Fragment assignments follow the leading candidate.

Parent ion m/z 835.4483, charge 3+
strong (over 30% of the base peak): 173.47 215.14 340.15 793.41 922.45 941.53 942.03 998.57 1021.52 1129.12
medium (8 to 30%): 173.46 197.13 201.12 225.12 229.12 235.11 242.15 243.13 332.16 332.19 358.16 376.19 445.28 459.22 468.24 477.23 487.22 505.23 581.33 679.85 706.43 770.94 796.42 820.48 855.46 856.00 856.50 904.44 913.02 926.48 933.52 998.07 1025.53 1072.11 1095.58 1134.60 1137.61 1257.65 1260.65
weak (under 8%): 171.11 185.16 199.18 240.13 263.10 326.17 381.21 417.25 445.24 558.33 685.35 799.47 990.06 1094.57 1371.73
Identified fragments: b_2 (171.11); internal APA (240.13); b_3 (242.15); internal VEP (326.17); internal PAY (332.16); y_3 (381.21); internal PAYL (445.24); y_4 (468.24); internal PAYLL (558.33); y_5 (581.33); b_8 (685.35); y_7 (793.41); b_10 (855.46); y_8-H2O (904.44); y_8 (922.45); b_11 (926.48); y_9 (1021.52); b_13 (1094.57); b_13 iso1 (1095.58); y_10 (1134.60); b_14 (1257.65)
Best match: GIAASDGIAVAPAYLLVEPDLSFSK
Confidence: near certain, 99%
Mods: none; Precursor mass error: +0.8 ppm; Bonds covered: 14 of 24; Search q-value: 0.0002; Observed mass: 2503.323 Da; Order taken from the database: G1-I2, A4-I8, A9-V10, P12-A13, P19-D20, F23-K25

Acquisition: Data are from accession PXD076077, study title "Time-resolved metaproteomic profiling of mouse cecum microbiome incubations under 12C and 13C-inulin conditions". Proteins were cut into peptides with trypsin. The instrument in this experiment was Orbitrap Fusion; ions were fragmented by HCD.